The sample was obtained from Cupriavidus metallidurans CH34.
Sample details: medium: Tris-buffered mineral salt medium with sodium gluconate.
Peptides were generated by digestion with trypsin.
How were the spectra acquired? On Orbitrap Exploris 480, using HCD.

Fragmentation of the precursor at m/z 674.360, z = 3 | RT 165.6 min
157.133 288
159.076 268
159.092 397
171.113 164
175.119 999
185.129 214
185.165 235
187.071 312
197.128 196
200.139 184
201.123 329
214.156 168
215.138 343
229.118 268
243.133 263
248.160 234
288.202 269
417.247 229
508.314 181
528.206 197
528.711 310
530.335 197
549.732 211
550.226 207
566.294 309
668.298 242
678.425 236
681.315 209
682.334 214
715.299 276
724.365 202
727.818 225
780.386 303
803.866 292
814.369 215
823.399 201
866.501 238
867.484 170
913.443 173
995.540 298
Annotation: 159.092 -> immonium W | 248.160 -> y2 | 508.314 -> y4 | 678.425 -> y6 | 715.299 -> b7 | 814.369 -> b8 | 866.501 -> y8 | 913.443 -> b9 | 995.540 -> y9
Likeliest peptide: WGEVGADVVIESTGIFLTK
Confidence in the match: probable, 90%
Competing matches: none found
Elemental formula: C93H145N21O29
Calculated monoisotopic mass: 2020.0517 Da
Explained intensity: 21%
Bond coverage: 8 of 18
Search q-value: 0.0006
Protein: Glyceraldehyde-3-phosphate dehydrogenase (cbbG2, Q1LJ24)
Location: 86-104